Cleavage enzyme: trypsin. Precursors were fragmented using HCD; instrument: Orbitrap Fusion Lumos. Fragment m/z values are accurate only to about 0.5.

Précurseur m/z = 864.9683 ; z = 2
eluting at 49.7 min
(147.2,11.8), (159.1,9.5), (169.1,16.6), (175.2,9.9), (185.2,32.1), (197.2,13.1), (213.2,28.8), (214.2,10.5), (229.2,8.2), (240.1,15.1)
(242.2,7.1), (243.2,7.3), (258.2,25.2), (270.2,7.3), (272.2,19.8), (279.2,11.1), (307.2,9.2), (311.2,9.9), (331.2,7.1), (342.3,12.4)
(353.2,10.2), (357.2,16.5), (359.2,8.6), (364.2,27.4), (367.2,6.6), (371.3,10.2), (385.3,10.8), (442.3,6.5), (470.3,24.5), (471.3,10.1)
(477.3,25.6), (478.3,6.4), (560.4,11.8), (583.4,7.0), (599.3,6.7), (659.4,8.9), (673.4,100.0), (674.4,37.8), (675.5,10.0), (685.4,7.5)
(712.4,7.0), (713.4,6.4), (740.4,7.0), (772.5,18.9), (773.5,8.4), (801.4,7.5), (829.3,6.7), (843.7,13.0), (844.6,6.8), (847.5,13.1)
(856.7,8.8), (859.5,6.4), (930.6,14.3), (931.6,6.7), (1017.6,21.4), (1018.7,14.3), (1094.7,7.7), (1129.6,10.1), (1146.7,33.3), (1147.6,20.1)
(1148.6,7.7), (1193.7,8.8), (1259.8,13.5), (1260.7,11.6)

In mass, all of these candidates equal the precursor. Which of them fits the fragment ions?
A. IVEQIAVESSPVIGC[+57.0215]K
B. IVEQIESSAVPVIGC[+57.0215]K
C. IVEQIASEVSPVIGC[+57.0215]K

B (IVEQIESSAVPVIGC[+57.0215]K).

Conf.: near certain
Identified fragments: 147.2 = y1; 307.2 = y2; 364.2 = y3; 477.3 = y4; 673.4 = y6; 772.5 = y7; 843.7 = y8; 930.6 = y9; 1017.6 = y10; 1146.7 = y11; 1259.8 = y12; 213.2 = b2; 342.3 = b3; 470.3 = b4; 583.4 = b5; 712.4 = b6; 1129.6 = y11-NH3; 185.2 = a2; 442.3 = a4; 471.3 = b4 isotope; 478.3 = y4 isotope; 674.4 = y6 isotope; 773.5 = y7 isotope; 844.6 = y8 isotope; 931.6 = y9 isotope; 1018.7 = y10 isotope; 1147.6 = y11 isotope; 1260.7 = y12 isotope